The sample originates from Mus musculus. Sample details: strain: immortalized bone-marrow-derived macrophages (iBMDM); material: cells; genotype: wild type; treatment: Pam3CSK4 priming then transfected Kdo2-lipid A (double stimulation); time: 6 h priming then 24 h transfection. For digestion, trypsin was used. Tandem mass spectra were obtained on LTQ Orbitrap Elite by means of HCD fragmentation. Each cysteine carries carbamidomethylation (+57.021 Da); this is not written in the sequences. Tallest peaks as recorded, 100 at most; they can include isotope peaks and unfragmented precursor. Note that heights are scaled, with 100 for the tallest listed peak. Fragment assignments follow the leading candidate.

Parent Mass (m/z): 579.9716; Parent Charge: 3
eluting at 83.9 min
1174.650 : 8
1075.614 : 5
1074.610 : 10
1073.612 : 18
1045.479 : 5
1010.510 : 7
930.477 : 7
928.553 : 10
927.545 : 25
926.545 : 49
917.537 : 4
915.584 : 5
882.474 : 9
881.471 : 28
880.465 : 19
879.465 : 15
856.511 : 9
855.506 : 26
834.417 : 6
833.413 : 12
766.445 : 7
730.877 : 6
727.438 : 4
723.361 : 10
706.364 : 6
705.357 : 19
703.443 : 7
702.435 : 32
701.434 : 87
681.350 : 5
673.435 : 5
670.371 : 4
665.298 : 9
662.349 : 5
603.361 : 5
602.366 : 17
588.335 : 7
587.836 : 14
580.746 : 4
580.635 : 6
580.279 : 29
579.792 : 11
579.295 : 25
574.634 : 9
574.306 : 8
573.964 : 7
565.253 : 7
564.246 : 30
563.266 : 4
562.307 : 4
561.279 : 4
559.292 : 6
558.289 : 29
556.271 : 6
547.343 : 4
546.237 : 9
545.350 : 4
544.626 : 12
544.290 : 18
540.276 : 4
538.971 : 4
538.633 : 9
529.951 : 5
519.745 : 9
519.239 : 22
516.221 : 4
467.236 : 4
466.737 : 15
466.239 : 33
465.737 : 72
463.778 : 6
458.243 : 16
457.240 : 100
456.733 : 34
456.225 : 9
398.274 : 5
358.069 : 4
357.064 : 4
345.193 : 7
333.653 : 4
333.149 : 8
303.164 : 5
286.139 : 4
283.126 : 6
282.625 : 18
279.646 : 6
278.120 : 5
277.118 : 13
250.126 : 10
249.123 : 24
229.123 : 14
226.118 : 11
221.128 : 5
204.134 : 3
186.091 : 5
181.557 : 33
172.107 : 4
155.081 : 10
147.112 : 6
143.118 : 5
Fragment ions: no ion series assigned
First choice: no reliable match